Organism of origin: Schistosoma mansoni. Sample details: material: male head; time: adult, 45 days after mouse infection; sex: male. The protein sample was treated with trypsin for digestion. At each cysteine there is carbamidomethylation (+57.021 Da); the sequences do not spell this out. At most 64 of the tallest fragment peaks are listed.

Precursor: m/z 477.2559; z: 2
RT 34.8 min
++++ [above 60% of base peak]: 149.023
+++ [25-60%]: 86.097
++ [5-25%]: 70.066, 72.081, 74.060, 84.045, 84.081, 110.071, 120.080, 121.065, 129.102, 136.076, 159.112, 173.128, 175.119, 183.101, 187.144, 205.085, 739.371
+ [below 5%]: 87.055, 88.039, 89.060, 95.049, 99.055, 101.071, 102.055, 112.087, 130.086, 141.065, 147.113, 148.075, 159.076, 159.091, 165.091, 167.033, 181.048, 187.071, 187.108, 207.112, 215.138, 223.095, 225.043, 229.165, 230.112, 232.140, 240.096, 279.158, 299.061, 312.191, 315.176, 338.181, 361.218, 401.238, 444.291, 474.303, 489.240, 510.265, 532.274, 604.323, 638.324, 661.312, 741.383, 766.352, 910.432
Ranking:
1. TLTQTFSR, 99%
Modifications: none
Chemical formula: C41H68N12O14
Precursor error: -0.6 ppm
Cleavages seen: 4 of 7
From protein: Acyl-CoA dehydrogenase (A0A3Q0KKH5)
Residues: 505-512
Species: Schistosoma mansoni
Precursor neutral mass: 952.497 Da
Order not shown by the fragments: T1-L2, T5-S7
Peak identities: a1 (74.06), immonium Q-NH3 (84.05), immonium L/I (86.10), immonium Q (101.07), immonium R-NH3 (112.09), immonium F (120.08), y1 (175.12), a2 (187.14), b2 (215.14), y4 (510.27), y5 (638.32), y6 (739.37)